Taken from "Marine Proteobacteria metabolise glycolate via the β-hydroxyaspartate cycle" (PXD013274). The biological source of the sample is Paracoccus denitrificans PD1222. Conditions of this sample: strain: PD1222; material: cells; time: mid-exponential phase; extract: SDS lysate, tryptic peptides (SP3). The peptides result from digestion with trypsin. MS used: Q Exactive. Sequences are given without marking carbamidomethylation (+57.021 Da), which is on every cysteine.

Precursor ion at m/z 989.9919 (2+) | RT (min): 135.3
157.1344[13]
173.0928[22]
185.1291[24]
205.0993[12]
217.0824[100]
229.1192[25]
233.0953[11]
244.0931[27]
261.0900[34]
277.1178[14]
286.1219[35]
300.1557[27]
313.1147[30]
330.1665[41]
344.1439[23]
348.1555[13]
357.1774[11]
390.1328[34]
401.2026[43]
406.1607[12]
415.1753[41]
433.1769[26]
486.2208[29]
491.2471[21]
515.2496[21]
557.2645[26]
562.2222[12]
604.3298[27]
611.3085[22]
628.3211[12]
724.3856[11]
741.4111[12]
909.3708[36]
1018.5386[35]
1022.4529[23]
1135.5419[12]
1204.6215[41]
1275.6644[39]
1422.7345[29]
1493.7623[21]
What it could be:
1. DDLAAAFAWTELALTNEK (0.98)
PTMs: none
Theoretical neutral mass: 1977.9684 Da
Share of listed intensity explained: 34%
Cleavages seen: 9 of 17
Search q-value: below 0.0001
Protein's organism: Paracoccus denitrificans
Observed mass: 1977.969 Da
Peak assignments: int DLA = 300.1557; b3 = 344.1439; b4 = 415.1753; b5 = 486.2208; y4 = 491.2471; b6 = 557.2645; y5 = 604.3298; y9 = 1018.5386; y10 = 1204.6215; y11 = 1275.6644; y12 = 1422.7345; y13 = 1493.7623